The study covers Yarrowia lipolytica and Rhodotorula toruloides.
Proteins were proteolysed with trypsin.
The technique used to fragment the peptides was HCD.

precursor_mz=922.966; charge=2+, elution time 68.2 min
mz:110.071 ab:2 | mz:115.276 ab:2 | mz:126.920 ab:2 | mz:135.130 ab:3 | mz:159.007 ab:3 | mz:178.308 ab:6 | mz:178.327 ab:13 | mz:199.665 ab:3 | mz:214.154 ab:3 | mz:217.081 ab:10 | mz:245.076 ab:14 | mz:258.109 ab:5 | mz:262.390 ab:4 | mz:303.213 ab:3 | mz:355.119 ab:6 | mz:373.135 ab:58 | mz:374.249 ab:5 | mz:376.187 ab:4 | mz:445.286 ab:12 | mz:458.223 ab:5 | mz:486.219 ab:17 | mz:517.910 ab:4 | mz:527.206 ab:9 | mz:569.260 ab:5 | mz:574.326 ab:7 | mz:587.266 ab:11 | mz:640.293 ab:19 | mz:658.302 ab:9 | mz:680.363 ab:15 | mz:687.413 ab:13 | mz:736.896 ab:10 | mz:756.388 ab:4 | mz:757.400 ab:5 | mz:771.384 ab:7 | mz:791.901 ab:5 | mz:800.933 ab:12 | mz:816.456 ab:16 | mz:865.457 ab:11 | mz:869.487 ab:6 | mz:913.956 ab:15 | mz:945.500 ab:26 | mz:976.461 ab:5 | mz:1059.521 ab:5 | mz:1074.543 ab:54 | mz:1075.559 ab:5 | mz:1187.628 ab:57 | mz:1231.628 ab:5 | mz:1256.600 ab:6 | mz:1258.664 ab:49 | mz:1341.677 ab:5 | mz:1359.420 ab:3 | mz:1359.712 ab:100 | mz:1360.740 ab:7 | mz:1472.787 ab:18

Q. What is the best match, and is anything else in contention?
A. DEQITALEEELEAARK (confidence 0.99)

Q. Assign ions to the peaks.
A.
* 1359.712 = y12
* 373.135 = b3
* 1187.628 = y10
* 1074.543 = y9
* 1258.664 = y11
* 945.500 = y8
* 640.293 = b6-18
* 1472.787 = y13
* 486.219 = b4
* 816.456 = y7
* 680.363 = y12^2
* 913.956 = prec-18^2
* 245.076 = b2
* 687.413 = y6
* 445.286 = y4
* 800.933 = y14^2
* 865.457 = y15^2
* 587.266 = b5
* 217.081 = a2
* 736.896 = y13^2
* 658.302 = b6
* 771.384 = b7
* 574.326 = y5
* 355.119 = b3-18
* 458.223 = a4
* 569.260 = b5-18
* 258.109 = int EQ
* 374.249 = y3
* 303.213 = y2